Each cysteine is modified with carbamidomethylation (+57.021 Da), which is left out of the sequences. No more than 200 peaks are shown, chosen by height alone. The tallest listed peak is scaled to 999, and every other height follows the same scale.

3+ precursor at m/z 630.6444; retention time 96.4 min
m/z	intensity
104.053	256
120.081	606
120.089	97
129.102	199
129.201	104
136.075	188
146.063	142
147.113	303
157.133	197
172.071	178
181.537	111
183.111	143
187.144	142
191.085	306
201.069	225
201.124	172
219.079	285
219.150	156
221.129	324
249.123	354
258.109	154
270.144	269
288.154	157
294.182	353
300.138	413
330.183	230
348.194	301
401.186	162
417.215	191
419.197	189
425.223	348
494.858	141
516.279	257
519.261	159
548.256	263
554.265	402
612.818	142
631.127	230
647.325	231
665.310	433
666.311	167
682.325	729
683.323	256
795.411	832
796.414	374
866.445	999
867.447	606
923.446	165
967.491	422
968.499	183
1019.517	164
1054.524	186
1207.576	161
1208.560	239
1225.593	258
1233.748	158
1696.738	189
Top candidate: MSVTFVGNSTAIQEMFK
Est. probability: 99%
Mods: none
Elemental formula: C83H132N20O26S2
Precursor mass error: +2.7 ppm
Intensity explained: 77%
Backbone bonds with an ion: 12 of 16
Species: Toxoplasma gondii
Stretches of unproven order: M1-S2, V3-T4, F5-V6, G7-N8
Interpreted peaks: Imm-M 104.053; Imm-F 120.081; y1-18 129.102; y1 147.113; int GN 172.071; a2 191.085; b2-18 201.069; int VT 201.124; b2 219.079; int TF-28 221.129; int TF 249.123; int QE 258.109; int SVT-18 270.144; int SVT 288.154; y2 294.182; b3-18 300.138; int VTF-18 330.183; int VTF 348.194; b4-18 401.186; b4 419.197; y3 425.223; y9-17^2+ 519.261; b5-18 548.256; y4 554.265; b6-18 647.325; y5 682.325; y5 13C 683.323; y6 795.411; y6 13C 796.414; y7 866.445; y7 13C 867.447; y8 967.491; y8 13C 968.499; y9 1054.524; y11-18 1207.576; y11-17 1208.560; y11 1225.593

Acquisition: The sample was taken from Toxoplasma gondii ME49. Recorded for this sample: strain: ME49; extract: in-gel tryptic digest. Peptides were produced with trypsin as the protease. MS used: Orbitrap Eclipse.